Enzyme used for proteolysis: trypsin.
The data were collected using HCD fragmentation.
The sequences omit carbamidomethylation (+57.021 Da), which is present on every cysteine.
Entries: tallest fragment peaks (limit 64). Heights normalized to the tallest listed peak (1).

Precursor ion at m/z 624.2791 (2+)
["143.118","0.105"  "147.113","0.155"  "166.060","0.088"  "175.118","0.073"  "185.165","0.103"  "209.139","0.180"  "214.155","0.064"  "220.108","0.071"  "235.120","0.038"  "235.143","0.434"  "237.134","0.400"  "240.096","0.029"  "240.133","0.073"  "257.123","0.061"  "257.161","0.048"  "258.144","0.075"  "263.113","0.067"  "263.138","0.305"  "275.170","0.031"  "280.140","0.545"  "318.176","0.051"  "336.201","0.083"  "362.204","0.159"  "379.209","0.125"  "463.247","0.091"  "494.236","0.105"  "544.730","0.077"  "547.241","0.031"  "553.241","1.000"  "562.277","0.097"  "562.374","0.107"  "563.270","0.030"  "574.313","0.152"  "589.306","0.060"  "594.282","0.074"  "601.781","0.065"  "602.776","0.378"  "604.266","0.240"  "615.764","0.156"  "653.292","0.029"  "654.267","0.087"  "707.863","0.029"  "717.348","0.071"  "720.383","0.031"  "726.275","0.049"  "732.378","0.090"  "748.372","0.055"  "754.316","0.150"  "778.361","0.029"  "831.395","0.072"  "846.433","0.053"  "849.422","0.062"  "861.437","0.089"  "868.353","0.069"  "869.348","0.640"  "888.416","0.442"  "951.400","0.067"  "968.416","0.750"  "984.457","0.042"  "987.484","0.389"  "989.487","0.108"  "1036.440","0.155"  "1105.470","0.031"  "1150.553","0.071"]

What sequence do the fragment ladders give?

The precursor at m/z 624.2791 with charge 2+ has a neutral mass of 1246.544 Da.

y ladder (C-terminus first), start = water + proton (19.018):
y1 147.113: +128.095 = K
y2 275.170: +128.057 = Q
y3 362.204: +87.034 = S
y4 463.247: +101.043 = T
y5 594.282: +131.035 = M
y6 754.316: +160.034 = C(+57.02)
y7 869.348: +115.032 = D
y8 968.416: +99.068 = V
y9 1105.470: +137.054 = H
Gap between the last y ion and the whole peptide (MH+): 142.08 = perhaps A + A

Reading the b ions from the N-terminus, with a proton (1.007) as the start:
b? 280.140: +279.133 = residues left unassigned
b? 379.209: +99.069 = V
b? 494.236: +115.027 = D
b? 654.267: +160.031 = C(+57.02)

Putting the steps together: [gap 142.08]HVDCMTSQK. This is not a full sequence.

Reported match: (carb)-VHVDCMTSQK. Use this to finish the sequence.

Gap 142.08 -> (carb)-V (142.074)
Calculated mass 1246.543 Da; observed 1246.544 Da.

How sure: near certain, 99%
Peak identities: 147.113 = y1, 209.139 = internal HV-CO, 237.134 = internal HV, 257.161 = y2-H2O, 258.144 = y2-NH3, 275.170 = y2, 280.140 = b2, 362.204 = y3, 379.209 = b3, 463.247 = y4, 494.236 = b4, 544.730 = y9-NH3^2+, 553.241 = y9^2+, 594.282 = y5, 615.764 = precursor-NH3^2+, 654.267 = b5, 754.316 = y6, 868.353 = b7-H2O, 869.348 = y7, 951.400 = y8-NH3, 968.416 = y8, 1105.470 = y9